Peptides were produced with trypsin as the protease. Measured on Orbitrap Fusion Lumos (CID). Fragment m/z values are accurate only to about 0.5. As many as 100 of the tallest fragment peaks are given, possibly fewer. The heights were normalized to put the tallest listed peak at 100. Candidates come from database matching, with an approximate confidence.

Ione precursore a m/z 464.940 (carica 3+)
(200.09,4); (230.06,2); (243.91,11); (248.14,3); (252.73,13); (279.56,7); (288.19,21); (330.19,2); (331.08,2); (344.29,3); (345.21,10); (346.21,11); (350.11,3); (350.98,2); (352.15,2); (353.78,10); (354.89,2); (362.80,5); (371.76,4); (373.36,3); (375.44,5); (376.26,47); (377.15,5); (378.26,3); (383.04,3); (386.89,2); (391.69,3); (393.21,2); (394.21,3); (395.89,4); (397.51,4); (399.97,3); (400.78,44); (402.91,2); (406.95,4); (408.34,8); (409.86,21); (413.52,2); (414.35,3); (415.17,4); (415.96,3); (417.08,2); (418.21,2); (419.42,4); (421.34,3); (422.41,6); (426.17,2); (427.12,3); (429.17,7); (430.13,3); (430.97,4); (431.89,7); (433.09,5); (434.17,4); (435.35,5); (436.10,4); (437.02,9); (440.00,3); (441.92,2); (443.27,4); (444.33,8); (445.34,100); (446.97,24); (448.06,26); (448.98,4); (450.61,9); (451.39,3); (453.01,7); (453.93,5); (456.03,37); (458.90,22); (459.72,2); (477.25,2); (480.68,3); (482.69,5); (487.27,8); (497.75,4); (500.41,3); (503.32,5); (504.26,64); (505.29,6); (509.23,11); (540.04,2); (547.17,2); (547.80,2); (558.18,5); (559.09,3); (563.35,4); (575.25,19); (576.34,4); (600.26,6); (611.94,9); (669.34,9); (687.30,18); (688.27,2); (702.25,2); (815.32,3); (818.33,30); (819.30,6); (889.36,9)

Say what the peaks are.
| m/z | ion |
|---|---|
| 376.26 | y1 +K(tmt) |
| 504.26 | y2 +Q |
| 252.73 | y2^2+ |
| 575.25 | y3 +A |
| 288.19 | y3^2+ |
| 353.78 | y4^2+ +M |
| 600.26 | b3 +(tmt)-AWL |
| 687.30 | b4 +S |
| 818.33 | b5 +M |
| 409.86 | b5^2+ |
| 889.36 | b6 +A |
| 445.34 | b6^2+ |
| 509.23 | b7^2+ +Q |
| 669.34 | b4-18 |
| 400.78 | b5-18^2+ |
| 458.90 | prec-18^3+ |
| 377.15 | y1 isotope |
| 505.29 | y2 isotope |
| 576.34 | y3 isotope |
| 688.27 | b4 isotope |
| 819.30 | b5 isotope |

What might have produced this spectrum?
(tmt)-AWLSMAQK(tmt)
Certainty: high, 99%

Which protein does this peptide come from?
Spectrin beta chain, erythrocytic (Sptb, P15508), residues 1067 to 1074.